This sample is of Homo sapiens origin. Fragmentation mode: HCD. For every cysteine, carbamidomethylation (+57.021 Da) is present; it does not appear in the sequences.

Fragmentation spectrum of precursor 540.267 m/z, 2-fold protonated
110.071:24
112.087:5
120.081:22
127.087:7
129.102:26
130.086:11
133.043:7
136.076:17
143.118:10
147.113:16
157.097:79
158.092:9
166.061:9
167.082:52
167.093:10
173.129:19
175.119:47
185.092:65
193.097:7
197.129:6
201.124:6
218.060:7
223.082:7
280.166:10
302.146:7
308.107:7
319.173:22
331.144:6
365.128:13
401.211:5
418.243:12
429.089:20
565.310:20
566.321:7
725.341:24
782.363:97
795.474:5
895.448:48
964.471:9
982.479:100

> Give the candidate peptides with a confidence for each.
PSLGCFVGSR [99%]

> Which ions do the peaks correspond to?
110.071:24 n/a
112.087:5 Imm-R-NH3
120.081:22 Imm-F
127.087:7 n/a
129.102:26 n/a
130.086:11 n/a
133.043:7 Imm-C(cam)
136.076:17 n/a
143.118:10 n/a
147.113:16 n/a
157.097:79 a2
158.092:9 y1-NH3
166.061:9 n/a
167.082:52 b2-H2O
167.093:10 n/a
173.129:19 internal-SL-CO
175.119:47 y1
185.092:65 b2
193.097:7 n/a
197.129:6 n/a
201.124:6 internal-SL
218.060:7 internal-GC
223.082:7 n/a
280.166:10 b3-H2O
302.146:7 y3-NH3
308.107:7 internal-CF
319.173:22 y3
331.144:6 internal-LGC
365.128:13 internal-GCF
401.211:5 y4-NH3
418.243:12 y4
429.089:20 n/a
565.310:20 y5
566.321:7 n/a
725.341:24 y6
782.363:97 y7
795.474:5 n/a
895.448:48 y8
964.471:9 y9-H2O
982.479:100 y9